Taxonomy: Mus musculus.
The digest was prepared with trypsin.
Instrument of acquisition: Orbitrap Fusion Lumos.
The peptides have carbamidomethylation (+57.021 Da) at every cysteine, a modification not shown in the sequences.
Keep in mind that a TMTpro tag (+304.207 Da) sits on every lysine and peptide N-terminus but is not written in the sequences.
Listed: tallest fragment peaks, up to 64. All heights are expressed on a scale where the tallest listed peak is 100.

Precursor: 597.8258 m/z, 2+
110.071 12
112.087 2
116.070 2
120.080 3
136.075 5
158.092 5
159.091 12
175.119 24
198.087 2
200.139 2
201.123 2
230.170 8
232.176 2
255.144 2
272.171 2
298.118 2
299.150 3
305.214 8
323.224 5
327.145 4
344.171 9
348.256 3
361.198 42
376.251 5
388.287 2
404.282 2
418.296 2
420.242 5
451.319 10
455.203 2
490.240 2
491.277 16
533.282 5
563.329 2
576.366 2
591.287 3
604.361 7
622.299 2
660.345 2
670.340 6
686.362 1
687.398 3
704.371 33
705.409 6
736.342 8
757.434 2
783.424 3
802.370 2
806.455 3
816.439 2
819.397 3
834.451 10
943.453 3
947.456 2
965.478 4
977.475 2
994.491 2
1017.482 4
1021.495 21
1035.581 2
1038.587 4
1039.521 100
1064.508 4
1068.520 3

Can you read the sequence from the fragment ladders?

A precursor at m/z 597.8258 with charge 2+ means a neutral mass of 1193.637 Da.

y series, C-terminal residue first, counted from water plus a proton (19.018):
y1 175.119: +156.101 = R
y2 361.198: +186.079 = W
y3 490.240: +129.042 = E
y4 591.287: +101.047 = T
y5 704.371: +113.084 = L/I
y6 819.397: +115.026 = D
Taking the last y ion from MH+ leaves 375.25 = A with the terminal +304.21

b ions: N-terminus first, starting mass one proton (1.007):
b1 376.251: +375.244 = A with the terminal +304.21
b2 491.277: +115.026 = D
b3 604.361: +113.084 = L/I
b4 705.409: +101.048 = T
b5 834.451: +129.042 = E
How far from the last b ion to MH+ minus water? 342.18 = a gap consistent with R + W

Result: ADITEWR, 1193.637 Da (calculated). The steps do not tell L from I, so the letters chosen there are not shown by the ladders.

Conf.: 99%
Assignments: 175.119 (y1) | 361.198 (y2) | 490.240 (y3) | 591.287 (y4) | 704.371 (y5) | 819.397 (y6) | 376.251 (b1) | 491.277 (b2) | 604.361 (b3) | 705.409 (b4) | 834.451 (b5) | 158.092 (y1-17) | 344.171 (y2-17) | 686.362 (y5-18) | 802.370 (y6-17) | 687.398 (b4-18) | 816.439 (b5-18) | 348.256 (a1) | 576.366 (a3) | 806.455 (a5) | 112.087 (imm R-17) | 159.091 (imm W) | 305.214 (tag ion)